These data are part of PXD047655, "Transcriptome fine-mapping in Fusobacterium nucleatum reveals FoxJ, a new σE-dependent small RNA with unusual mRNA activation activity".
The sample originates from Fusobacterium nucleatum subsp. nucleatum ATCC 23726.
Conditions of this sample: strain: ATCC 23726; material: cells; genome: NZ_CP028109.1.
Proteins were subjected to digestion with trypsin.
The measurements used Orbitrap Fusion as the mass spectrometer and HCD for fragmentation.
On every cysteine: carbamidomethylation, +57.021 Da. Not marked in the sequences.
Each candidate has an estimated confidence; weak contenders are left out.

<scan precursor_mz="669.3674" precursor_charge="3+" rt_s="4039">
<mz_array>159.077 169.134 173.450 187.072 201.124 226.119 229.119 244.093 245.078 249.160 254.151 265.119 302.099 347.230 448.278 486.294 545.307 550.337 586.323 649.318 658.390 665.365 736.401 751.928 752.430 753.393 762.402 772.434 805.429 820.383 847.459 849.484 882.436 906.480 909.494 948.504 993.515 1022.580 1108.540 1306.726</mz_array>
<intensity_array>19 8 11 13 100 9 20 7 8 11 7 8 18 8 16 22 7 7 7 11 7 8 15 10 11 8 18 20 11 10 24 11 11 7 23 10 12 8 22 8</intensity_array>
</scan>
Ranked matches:
* LKDM[+15.9949]PVGVQIHNIELQR, highly likely, 90%
Elemental formula: C87H148N26O26S
Precursor error: +1.2 ppm
Taxon: Fusobacterium nucleatum
Precursor neutral mass: 2005.080 Da
Stretches of unproven order: L1-M4, P5-V6, G7-Q9, E14-R17
Marked peaks: y4 = 545.307 | y5 = 658.390 | y6 = 772.434 | y7 = 909.494 | y8 = 1022.580 | y11 = 1306.726 | y13^2+ = 751.928 | y13^2+ 13C = 752.430